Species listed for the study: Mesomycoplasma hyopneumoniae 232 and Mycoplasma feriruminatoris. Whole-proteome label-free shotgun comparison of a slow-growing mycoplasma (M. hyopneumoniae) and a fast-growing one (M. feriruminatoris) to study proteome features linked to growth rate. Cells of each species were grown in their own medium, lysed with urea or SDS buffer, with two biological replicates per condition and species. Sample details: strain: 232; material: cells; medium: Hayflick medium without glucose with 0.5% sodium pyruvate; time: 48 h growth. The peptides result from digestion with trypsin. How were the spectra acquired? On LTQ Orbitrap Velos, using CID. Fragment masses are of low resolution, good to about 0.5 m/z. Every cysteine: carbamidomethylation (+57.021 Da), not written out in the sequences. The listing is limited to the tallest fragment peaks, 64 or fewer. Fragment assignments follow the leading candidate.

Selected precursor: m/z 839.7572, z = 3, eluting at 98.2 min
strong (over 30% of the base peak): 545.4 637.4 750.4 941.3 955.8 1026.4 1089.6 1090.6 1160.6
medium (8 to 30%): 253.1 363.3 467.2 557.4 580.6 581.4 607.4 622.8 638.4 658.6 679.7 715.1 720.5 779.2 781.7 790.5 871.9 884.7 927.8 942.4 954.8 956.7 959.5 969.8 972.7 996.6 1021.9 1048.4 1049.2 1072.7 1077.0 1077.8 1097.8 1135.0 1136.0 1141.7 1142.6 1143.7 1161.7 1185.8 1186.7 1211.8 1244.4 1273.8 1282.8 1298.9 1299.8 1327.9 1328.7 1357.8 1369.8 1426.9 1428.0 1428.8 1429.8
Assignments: 467.2 is y3+ +CCK; 637.4 is y5+ +GL; 750.4 is y6+ +I; 1089.6 is y9+ +PEI; 545.4 is y9++; 1160.6 is y10+ +A; 1273.8 is y11+ +I; 1021.9 is y18++; 1357.8 is b13+; 679.7 is b13++; 1428.8 is b14+ +A; 715.1 is b14++; 884.7 is b17++ +PEI; 941.3 is b18++ +I; 969.8 is b19++ +G; 1026.4 is b20++ +L; 1142.6 is y10-H2O+; 1369.8 is y12-NH3+; 557.4 is b6-H2O+ or b11-H2O++; 638.4 is y5+ M+1; 1090.6 is y9+ M+1; 1161.7 is y10+ M+1; 1429.8 is b14+ M+1
Hits:
#1 GVM(+15.99)TAVDNVNNIIAPEIIGLCCK, probability 90%
Molecular formula: C106H181N29O35S3
Calculated mass: 2516.2437 Da
Precursor mass error: +2.4 ppm
Intensity explained: 47%
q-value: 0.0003
Protein: Enolase (eno, Q601S2)
Protein positions: 67-89